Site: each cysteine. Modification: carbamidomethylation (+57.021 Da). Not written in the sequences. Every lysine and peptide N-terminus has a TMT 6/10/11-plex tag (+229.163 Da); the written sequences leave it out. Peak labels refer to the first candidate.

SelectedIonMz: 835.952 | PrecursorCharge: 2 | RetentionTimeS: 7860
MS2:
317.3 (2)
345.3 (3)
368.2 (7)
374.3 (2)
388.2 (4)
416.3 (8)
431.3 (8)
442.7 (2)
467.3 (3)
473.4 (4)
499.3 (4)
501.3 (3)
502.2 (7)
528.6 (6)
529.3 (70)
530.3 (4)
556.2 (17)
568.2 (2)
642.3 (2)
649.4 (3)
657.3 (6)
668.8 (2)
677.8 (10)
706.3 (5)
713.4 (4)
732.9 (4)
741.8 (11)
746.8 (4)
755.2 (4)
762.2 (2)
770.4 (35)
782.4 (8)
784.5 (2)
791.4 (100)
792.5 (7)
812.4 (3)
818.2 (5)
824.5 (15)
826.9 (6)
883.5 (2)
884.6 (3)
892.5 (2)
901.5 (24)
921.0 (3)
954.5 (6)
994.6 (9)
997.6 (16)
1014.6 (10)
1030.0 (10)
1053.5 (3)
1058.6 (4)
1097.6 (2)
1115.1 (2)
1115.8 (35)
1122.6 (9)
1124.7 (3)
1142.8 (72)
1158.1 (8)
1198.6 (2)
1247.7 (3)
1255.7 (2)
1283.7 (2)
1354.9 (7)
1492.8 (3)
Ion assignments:
556.2 → y(6)
657.3 → y(7) +T
901.5 → y(9) +PF
1142.8 → y(12) +PGS
345.3 → b(1) +D
416.3 → b(2) +A
529.3 → b(3) +L
770.4 → b(6) +PGS
1014.6 → b(8) +PF
1115.8 → b(9) +T
1283.7 → b(11) +PA
1354.9 → b(12) +A
883.5 → y(9)-H2O
884.6 → y(9)-NH3
1124.7 → y(12)-H2O
997.6 → b(8)-NH3
1097.6 → b(9)-H2O
501.3 → a(3)
530.3 → b(3) 13C
Best match: DALPGSPFTPAAQVA (prob. 99%)
Modified residues: only the fixed ones; Molecular formula: C73[13C]4H120N17[15N]O23; Calculated monoisotopic mass: 1669.8878 Da; Matched intensity: 51%; Backbone bonds with an ion: 8 of 14; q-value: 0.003; From protein: Narbonolide/10-deoxymethynolide synthase PikA1 (PAPYR_8948, A0ABQ8U9J5); Location: 255-269; Taxon: Paratrimastix pyriformis; Measured neutral mass: 1669.889 Da; Cleavage: one end was not made by the enzyme

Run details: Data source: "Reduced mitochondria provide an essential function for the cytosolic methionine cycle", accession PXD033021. Sampled organism(s): Paratrimastix pyriformis. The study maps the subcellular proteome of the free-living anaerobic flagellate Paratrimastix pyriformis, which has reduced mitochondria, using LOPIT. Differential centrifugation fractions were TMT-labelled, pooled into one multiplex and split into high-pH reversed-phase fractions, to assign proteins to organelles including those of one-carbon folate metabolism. Conditions of this sample: material: cells; tmt channels: differential centrifugation subcellular fractions (LOPIT). The digestion used trypsin. Peptides were fragmented with CID and the spectra were recorded on Orbitrap Fusion. Fragment tolerance: 0.5 m/z.